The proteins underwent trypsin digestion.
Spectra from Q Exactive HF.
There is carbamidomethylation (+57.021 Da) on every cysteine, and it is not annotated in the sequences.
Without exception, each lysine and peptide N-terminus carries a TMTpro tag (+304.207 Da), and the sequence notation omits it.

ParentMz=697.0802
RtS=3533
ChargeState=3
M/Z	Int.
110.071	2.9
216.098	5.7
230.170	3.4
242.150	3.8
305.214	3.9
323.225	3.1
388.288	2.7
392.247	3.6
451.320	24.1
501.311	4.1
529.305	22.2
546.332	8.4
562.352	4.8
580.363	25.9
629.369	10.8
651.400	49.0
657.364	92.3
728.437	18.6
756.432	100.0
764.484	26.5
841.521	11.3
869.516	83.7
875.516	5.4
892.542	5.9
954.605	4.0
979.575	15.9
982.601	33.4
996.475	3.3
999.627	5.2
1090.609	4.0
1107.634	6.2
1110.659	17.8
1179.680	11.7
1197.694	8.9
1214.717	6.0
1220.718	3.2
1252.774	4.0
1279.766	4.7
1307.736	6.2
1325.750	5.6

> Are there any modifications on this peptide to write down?
Nope.

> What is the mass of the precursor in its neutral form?
The calculation (m/z − 1.00728) × 3 returns 2088.219 Da.

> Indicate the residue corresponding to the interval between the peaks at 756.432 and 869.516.
Spacing 113.084 -> leucine or isoleucine (L/I), residue mass 113.084.

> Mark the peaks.
451.320 y(1) | 580.363 y(2) | 651.400 y(3) | 764.484 y(4) | 892.542 y(5) | 979.575 y(6) | 1107.634 y(7) | 1220.718 y(8) | 392.247 b(1) | 529.305 b(2) | 657.364 b(3) | 756.432 b(4) | 869.516 b(5) | 982.601 b(6) | 1110.659 b(7) | 1197.694 b(8) | 1325.750 b(9) | 562.352 y(2)-H2O | 875.516 y(5)-NH3 | 1090.609 y(7)-NH3 | 1179.680 b(8)-H2O | 1307.736 b(9)-H2O | 501.311 a(2) | 629.369 a(3) | 728.437 a(4) | 841.521 a(5) | 954.605 a(6) | 216.098 int. QS | 242.150 int. LQ | 110.071 imm(H) | 305.214 tag ion

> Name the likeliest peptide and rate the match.
SHQVLLQSQLAEK (firm)

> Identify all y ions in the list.
y1, y2, y3, y4, y5, y6, y7 and y8.